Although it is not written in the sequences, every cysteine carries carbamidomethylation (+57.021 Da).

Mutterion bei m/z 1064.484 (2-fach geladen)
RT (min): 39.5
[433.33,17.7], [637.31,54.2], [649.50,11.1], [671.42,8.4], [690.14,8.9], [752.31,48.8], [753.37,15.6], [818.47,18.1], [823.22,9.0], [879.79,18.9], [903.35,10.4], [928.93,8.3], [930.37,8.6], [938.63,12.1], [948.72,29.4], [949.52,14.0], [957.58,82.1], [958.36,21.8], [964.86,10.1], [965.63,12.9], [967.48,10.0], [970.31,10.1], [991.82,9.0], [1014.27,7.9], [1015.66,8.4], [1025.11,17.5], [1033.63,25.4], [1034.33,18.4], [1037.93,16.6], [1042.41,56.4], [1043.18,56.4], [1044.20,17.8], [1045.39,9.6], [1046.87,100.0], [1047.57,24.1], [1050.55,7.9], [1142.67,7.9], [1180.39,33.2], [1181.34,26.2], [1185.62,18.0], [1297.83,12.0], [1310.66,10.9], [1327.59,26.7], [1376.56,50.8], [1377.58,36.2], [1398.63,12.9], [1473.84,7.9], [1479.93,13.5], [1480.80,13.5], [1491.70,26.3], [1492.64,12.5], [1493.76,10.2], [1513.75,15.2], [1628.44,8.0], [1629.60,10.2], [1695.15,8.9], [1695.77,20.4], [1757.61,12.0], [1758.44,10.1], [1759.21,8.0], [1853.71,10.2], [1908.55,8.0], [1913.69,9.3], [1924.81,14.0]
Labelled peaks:
y5: 433.33
b6: 637.31
b7: 752.31
b7 isotope: 753.37
y17^2+: 928.93
y18^2+: 957.58
b9: 970.31
y19^2+: 1014.27
b11: 1185.62
y13: 1376.56
y13 isotope: 1377.58
y14-H2O: 1473.84
y14: 1491.70
y14 isotope: 1492.64
b15: 1695.77
y16: 1757.61
y16 isotope: 1758.44
b17: 1853.71
y18: 1913.69
b18: 1924.81
Shortlist:
  TIGVEDDAFNTFFSETGAGK, carrying a sodium ion in place of a proton (+21.982 Da) at an undetermined site | probable, 90%
Measured neutral mass: 2126.953 Da

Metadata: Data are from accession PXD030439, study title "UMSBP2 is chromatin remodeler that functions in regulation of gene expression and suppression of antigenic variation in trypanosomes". The sample material stems from Trypanosoma brucei. The study examines whether the Trypanosoma brucei zinc-finger protein UMSBP2 acts as a chromatin remodeler. Proteins binding UMSBP2 were captured from cell lysate on an affinity column carrying UMSBP2, eluted with high salt, separated by SDS-PAGE, and gel bands were identified by LC-MS/MS. Sample details: material: cell lysate; treatment: affinity pull-down with TbUMSBP2 bait; extract: high-salt eluate, SDS-PAGE gel band, tryptic digest. Peptides were generated by digestion with trypsin. Instrument used: LTQ Orbitrap. Fragmentation used: CID. Fragment tolerance: 0.5 m/z.